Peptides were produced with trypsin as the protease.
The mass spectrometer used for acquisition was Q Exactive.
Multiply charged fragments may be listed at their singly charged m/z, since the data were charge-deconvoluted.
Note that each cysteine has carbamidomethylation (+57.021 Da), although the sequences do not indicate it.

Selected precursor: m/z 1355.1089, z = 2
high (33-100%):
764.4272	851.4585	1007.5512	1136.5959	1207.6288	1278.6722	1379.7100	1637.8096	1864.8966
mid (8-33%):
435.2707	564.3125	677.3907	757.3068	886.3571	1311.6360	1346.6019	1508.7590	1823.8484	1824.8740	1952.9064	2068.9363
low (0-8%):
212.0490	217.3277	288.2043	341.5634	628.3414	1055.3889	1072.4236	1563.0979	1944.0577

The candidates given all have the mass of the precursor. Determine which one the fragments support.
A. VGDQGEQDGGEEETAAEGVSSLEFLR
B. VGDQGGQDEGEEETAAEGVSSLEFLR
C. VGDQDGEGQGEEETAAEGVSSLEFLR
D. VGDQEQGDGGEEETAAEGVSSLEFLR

B - VGDQGGQDEGEEETAAEGVSSLEFLR. Matching b and y ions: 16 for A, 18 for B, 16 for C and 16 for D.

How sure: high
Ion assignments: {"288.20": "y2", "435.27": "y3", "564.31": "y4", "677.39": "y5", "757.31": "b8", "764.43": "y6", "851.46": "y7", "886.36": "b9", "1007.55": "y9", "1055.39": "b11-NH3", "1072.42": "b11", "1136.60": "y10", "1207.63": "y11", "1278.67": "y12", "1346.60": "precursor-NH3(2+)", "1379.71": "y13", "1508.76": "y14", "1637.81": "y15", "1823.85": "y17", "1952.91": "y18"}